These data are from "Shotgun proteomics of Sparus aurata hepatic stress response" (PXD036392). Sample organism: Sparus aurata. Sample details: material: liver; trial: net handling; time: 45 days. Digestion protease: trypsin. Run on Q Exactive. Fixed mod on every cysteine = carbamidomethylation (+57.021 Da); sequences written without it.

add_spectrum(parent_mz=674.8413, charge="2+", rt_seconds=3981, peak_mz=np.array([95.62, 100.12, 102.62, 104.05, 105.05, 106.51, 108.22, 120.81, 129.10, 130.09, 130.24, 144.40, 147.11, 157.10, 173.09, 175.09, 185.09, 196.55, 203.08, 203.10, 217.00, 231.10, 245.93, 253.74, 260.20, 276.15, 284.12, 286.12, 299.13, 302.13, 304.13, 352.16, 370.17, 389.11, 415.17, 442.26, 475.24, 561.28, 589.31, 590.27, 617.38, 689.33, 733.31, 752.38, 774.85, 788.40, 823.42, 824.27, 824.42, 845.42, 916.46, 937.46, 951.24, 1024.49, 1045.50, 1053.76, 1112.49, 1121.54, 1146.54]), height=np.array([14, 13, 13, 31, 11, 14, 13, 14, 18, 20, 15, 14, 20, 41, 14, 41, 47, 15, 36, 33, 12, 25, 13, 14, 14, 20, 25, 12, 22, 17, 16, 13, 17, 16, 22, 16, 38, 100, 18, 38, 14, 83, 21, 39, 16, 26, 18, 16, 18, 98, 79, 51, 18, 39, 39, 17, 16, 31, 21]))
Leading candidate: GGLPSNAYEAIEK
Chance of being right: 99%
Calculated monoisotopic mass: 1347.6670 Da | Error: +0.7 ppm | Bonds covered: 8 of 12 | Species: Sparus aurata | Order taken from the database: G1-L3, E9-I11
Matched peaks: 129.10 -> y1-H2O, 130.09 -> y1-NH3, 147.11 -> y1, 276.15 -> y2, 299.13 -> PSN internal, 370.17 -> PSNA internal, 561.28 -> y10 2+, 589.31 -> y5, 752.38 -> y6, 823.42 -> y7, 824.42 -> y7 isotope, 937.46 -> y8, 1024.49 -> y9, 1121.54 -> y10